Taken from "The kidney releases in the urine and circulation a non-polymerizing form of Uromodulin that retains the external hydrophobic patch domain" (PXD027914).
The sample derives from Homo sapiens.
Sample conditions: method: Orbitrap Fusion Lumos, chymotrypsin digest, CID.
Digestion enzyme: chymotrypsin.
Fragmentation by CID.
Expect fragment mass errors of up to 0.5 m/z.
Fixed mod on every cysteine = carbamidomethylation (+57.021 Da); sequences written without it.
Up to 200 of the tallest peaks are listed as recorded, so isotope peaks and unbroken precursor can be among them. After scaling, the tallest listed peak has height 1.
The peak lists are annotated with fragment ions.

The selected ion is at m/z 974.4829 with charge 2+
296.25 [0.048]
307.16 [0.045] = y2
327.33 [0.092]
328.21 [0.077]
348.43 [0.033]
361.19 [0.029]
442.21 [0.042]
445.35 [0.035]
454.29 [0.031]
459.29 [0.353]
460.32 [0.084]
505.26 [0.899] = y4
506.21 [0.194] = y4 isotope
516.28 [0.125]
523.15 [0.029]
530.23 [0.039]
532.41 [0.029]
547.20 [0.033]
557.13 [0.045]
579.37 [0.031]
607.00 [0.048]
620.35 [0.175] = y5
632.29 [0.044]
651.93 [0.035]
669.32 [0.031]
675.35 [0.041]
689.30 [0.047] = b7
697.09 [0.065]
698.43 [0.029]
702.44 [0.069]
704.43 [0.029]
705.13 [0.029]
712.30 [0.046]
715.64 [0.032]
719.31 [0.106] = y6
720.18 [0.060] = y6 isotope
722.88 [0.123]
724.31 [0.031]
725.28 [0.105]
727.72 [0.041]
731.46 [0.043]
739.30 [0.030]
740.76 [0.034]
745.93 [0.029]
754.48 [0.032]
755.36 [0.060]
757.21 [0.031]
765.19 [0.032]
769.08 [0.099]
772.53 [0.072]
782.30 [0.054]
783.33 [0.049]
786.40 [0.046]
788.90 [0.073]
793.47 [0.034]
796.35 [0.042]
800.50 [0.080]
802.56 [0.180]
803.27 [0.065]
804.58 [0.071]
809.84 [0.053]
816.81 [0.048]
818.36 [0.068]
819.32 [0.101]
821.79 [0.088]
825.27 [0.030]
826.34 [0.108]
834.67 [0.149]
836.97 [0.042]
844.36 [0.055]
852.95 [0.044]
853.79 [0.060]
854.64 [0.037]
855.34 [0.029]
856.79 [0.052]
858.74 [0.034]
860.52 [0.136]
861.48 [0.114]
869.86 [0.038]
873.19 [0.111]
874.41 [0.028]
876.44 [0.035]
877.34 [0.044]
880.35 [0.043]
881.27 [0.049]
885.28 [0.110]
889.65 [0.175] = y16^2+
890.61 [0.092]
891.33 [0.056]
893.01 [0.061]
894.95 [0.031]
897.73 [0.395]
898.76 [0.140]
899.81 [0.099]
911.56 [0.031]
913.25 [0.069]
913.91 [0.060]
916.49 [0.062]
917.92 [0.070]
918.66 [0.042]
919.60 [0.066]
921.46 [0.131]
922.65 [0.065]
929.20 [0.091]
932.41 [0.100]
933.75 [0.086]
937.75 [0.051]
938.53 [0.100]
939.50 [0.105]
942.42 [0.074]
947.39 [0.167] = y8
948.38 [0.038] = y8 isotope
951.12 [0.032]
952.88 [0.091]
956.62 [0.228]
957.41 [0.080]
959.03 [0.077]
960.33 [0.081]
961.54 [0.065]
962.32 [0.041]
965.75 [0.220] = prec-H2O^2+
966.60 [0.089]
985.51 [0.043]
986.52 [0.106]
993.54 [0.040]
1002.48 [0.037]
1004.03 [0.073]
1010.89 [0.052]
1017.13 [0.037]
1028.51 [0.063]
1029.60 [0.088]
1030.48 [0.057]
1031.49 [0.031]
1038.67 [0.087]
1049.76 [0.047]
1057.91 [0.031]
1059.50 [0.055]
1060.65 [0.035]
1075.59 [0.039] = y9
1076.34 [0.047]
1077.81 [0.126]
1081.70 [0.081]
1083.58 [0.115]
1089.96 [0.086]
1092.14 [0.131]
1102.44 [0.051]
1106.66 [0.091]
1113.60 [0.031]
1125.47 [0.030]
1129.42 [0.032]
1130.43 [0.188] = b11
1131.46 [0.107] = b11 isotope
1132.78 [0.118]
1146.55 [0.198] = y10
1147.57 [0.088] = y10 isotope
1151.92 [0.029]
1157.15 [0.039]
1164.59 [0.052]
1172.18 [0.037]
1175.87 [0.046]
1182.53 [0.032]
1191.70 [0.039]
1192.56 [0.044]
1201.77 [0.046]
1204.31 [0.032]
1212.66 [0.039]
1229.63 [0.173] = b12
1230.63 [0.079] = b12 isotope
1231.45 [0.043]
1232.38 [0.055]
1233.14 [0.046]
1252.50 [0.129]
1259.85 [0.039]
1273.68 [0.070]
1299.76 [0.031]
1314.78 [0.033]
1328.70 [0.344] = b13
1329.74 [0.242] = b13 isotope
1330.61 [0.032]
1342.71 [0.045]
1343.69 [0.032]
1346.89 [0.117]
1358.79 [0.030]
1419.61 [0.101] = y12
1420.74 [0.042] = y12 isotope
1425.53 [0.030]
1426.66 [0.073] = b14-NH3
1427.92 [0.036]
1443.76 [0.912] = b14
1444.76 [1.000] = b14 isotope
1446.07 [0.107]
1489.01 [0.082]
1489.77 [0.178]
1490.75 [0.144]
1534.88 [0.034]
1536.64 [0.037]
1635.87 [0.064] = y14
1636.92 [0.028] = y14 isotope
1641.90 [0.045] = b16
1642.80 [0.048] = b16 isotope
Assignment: AVAATDCIAKEVVDPTKC (prob. 99%)
Mods: only the fixed ones | Molecular formula: C81H138N22O29S2 | Theoretical neutral mass: 1946.9441 Da | Bond coverage: 12 of 17 | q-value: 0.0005 | Organism: Bos taurus | Neutral mass: 1946.951 Da | Residues the ladder does not order: A1-V2, T5-D6, P15-T16, K17-C18